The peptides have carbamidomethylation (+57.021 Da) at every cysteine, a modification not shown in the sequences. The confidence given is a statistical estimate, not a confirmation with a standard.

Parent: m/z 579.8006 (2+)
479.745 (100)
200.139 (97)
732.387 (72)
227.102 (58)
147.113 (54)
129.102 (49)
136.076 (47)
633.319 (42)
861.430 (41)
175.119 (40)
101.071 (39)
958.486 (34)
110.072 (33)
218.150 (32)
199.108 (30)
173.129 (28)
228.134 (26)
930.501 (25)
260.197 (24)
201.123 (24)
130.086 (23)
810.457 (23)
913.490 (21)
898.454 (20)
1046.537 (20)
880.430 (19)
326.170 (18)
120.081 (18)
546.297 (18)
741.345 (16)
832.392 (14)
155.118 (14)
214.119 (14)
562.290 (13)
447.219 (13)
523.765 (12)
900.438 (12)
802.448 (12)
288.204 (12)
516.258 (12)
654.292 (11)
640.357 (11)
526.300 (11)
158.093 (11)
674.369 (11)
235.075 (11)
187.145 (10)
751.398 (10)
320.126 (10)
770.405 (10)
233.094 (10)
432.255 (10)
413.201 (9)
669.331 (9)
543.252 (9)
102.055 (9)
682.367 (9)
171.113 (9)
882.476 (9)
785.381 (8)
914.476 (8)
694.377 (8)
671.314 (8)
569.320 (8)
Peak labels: imm E (102.055) | y1-H2O (129.102) | y1-NH3 (130.086) | y1 (147.113) | a2 (173.129) | y2-H2O (200.139) | b2 (201.123) | y2 (218.150) | internal PEV (326.170) | internal SPEV (413.201) | y4 (447.219) | y9²⁺ (479.745) | y6 (633.319) | b7-H2O (694.377) | y7 (732.387) | y8 (861.430) | y9 (958.486)
Sequence: ISPEVSVNDAK
Match confidence: 0.99
Modified residues: none; Elemental formula: C49H83N13O19; Theoretical neutral mass: 1157.5928 Da; Precursor error: -5.3 ppm; Intensity explained: 45%; Observed mass: 1157.587 Da; Stretches of unproven order: I1-S2, S6-V7, N8-D9

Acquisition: The digest was prepared with trypsin. Tandem mass spectra were obtained by HCD.